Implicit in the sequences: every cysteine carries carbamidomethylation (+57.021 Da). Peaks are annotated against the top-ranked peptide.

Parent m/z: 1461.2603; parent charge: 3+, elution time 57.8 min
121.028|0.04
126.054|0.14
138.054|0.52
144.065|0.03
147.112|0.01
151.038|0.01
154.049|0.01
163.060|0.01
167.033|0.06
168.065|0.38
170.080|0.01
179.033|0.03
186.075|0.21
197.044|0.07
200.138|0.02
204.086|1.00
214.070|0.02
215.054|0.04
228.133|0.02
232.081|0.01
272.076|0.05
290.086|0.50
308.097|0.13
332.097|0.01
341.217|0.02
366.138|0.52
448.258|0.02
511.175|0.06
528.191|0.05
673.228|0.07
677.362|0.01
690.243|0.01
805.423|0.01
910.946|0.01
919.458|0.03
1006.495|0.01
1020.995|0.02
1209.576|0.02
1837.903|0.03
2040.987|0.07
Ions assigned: 147.112: y(1)+, 448.258: y(4)+, 677.362: y(6)+, 805.423: y(7)+, 1006.495: y(9)+, 228.133: b(2)+, 341.217: b(3)+, 919.458: b(8)+, 200.138: a(2)+, 138.054: ox HexNAc fragment, 144.065: ox HexNAc fragment, 168.065: ox HexNAc-2H2O, 186.075: ox HexNAc-H2O, 204.086: ox HexNAc, 290.086: ox NeuGc-H2O, 308.097: ox NeuGc, 366.138: ox HexHexNAc, 528.191: ox Hex2HexNAc, 1020.995: Y1++, 1837.903: Y0+, 2040.987: Y1+
Top hit: NLINDYVSN(HexNAc4Hex5NeuGc3)QTQGMIK
Match confidence: good, 90%
Next best: none in contention
Modifications: an N-glycan of composition HexNAc4Hex5NeuGc3 on N9; Elemental formula: C173H281N29O99S; Calculated mass: 4380.7566 Da; Error: +0.6 ppm; Share of listed intensity explained: 84%; Protein's organism: Mus musculus; Residues whose order the peaks leave open: N1-L2, N4-V7, T11-Q12, G13-I15

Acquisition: The sample was taken from Mus musculus. Aged female mice were fed a high-fat diet with angiotensin II infusion to model HFpEF, then treated with semaglutide, vehicle or pair feeding, and compared with chow controls. Left ventricle and plasma proteomes were measured. Conditions of this sample: material: blood plasma. Protein digestion was performed with trypsin. Fragmentation method: HCD.